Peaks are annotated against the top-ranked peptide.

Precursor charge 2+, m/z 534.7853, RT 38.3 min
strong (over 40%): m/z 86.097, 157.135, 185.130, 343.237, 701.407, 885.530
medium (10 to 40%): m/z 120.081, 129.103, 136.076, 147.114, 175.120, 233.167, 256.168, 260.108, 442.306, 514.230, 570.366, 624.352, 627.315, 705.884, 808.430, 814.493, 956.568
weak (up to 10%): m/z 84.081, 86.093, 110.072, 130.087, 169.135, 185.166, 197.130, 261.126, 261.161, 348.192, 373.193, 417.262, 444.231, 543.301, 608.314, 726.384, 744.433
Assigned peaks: 147.114 -> y1 | 808.430 -> y7 | 261.161 -> b2 | 348.192 -> b3 | 608.314 -> b5 | 129.103 -> y1-H2O | 130.087 -> y1-NH3 | 744.433 -> y7-CH4SO | 233.167 -> a2 | 84.081 -> immonium K-NH3 | 86.097 -> immonium L/I | 120.081 -> immonium F
Potential peptides:
1. LFSIM(+15.99)INSK (prob. 35%)
Neutral mass: 1067.556 Da

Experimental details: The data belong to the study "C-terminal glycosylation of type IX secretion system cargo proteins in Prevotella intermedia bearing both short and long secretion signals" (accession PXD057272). The sample was prepared from Prevotella intermedia ATCC 25611 = DSM 20706. The sample: strain: ATCC 25611; medium: brain-heart infusion and tryptic soy broth with hemin, vitamin K and cysteine; time: 24 h growth. The protease used was trypsin. Source instrument: Orbitrap Fusion Lumos.